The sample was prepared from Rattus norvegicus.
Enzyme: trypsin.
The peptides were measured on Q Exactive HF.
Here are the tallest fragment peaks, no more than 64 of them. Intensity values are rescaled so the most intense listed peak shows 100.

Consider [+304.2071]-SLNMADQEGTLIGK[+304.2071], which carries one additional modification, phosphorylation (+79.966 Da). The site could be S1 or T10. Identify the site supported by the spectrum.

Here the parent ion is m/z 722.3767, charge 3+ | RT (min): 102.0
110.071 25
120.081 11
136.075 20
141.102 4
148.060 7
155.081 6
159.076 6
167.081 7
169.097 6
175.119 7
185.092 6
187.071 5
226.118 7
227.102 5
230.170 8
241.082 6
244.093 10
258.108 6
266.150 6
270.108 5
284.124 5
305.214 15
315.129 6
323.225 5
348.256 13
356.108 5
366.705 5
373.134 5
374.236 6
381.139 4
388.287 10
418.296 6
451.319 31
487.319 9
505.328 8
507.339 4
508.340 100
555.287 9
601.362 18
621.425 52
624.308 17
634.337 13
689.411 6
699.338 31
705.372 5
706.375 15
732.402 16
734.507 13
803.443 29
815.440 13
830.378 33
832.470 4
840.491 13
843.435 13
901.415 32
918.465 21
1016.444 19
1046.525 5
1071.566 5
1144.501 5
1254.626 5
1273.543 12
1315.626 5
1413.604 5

A modification at S1 accounts for b(3) at 699.338, b(4) at 830.378 and b(5) at 901.415, whereas one at T10 does not. The modification sits at S1, so the peptide is [+304.2071]-S[+79.9663]LNMADQEGTLIGK[+304.2071].

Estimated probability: 0.99
Fragment ions:
508.34,y(2)
621.43,y(3)
830.38,b(4)
901.42,b(5)
699.34,b(3)
451.32,y(1)
803.44,b(5)-H3PO4
918.47,b(6)-H3PO4
1016.44,b(6)
601.36,b(3)-H3PO4
732.40,b(4)-H3PO4
305.21,cleaved tag
734.51,y(4)
1273.54,b(8)
244.09,internal-DQ
487.32,b(2)-H3PO4
159.08,internal-GT
258.11,internal-QE
315.13,internal-ADQ
1144.50,b(7)
1413.60,b(10)-H2O
1046.53,b(7)-H3PO4
187.07,internal-AD
373.13,internal-DQE